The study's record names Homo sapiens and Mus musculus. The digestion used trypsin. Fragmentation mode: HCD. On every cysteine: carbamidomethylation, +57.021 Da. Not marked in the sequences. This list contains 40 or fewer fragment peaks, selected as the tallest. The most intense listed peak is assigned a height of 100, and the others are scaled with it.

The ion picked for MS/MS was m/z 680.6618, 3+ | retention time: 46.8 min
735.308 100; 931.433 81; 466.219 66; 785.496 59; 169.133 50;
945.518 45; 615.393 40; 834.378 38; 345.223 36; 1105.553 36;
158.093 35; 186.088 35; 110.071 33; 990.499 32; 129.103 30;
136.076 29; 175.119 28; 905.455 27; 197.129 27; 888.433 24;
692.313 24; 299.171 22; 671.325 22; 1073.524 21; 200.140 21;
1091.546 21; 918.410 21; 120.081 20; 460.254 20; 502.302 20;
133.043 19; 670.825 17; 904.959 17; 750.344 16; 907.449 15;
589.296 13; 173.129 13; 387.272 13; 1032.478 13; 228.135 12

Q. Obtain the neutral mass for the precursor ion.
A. Neutral mass = 3 × (m/z − 1.00728) = 2038.964 Da.

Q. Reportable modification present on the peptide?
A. No reportable modification.

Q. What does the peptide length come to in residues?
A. The peptide has 17 residues.

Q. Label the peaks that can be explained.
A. 175.12 -> y1 +R; 387.27 -> y3 +LV; 502.30 -> y4 +D; 615.39 -> y5 +I; 785.50 -> y7 +GL; 945.52 -> y8 +C; 1105.55 -> y9 +C; 750.34 -> b6; 158.09 -> y1-NH3; 918.41 -> b8-NH3; 110.07 -> imm. H; 133.04 -> imm. C(cam)

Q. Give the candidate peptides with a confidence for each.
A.
  QIHENQGQCCGLIDLVR [almost certain, 99%]

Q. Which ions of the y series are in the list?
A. y1, y3, y4, y5, y7, y8 and y9.

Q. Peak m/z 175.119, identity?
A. That peak, m/z 175.119, is y1: the last residue (R), charge 1+.

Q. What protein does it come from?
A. Nesprin-1 (Syne1, Q6ZWR6, Mus musculus), residues 2071 to 2087.

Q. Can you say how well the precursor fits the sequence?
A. The theoretical value, m/z 680.6632, yields a relative error of -2.0 ppm.